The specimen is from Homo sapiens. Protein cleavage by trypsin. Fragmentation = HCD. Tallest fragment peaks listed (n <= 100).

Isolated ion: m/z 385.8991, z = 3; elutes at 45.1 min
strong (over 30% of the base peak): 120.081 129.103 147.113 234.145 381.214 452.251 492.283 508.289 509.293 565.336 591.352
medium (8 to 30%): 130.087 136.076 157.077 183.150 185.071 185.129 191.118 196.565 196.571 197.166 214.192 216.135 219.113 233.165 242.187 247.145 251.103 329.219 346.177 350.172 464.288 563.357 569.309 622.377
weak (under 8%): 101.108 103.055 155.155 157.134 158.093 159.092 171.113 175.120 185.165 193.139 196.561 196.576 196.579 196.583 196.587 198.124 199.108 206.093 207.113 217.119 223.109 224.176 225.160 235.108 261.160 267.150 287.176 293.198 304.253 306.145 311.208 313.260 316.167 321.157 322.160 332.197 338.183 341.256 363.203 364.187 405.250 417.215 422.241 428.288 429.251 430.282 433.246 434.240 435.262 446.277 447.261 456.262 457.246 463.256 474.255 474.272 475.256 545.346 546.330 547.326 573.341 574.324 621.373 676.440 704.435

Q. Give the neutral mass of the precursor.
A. Mass (neutral) 1154.675 Da, computed as (m/z − 1.00728) × 3.

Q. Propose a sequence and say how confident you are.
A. KLSYVIAFSK (confidence 0.99)

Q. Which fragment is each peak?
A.
147.113: y1
234.145: y2
381.214: y3
452.251: y4
565.336: y5
242.187: b2
329.219: b3
492.283: b4
591.352: b5
704.435: b6
129.103: y1-H2O
130.087: y1-NH3
216.135: y2-H2O
217.119: y2-NH3
363.203: y3-H2O
364.187: y3-NH3
434.240: y4-H2O
547.326: y5-H2O
224.176: b2-H2O
225.160: b2-NH3
311.208: b3-H2O
474.272: b4-H2O
475.256: b4-NH3
573.341: b5-H2O
574.324: b5-NH3
287.176: b5-H2O²⁺
101.108: a1
214.192: a2
464.288: a4
563.357: a5
676.440: a6
157.134: internal-IA-CO
185.129: internal-IA
191.118: internal-AF-CO
207.113: internal-FS-CO
219.113: internal-AF
223.109: internal-SY-CO
235.108: internal-FS
251.103: internal-SY
306.145: internal-AFS
332.197: internal-IAF
350.172: internal-SYV
447.261: internal-YVIA
463.256: internal-LSYV
120.081: immonium F
136.076: immonium Y

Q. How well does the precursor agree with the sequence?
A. The calculated value is m/z 385.8973, and the resulting error is +4.8 ppm.

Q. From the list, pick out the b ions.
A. b2, b3, b4, b5 and b6.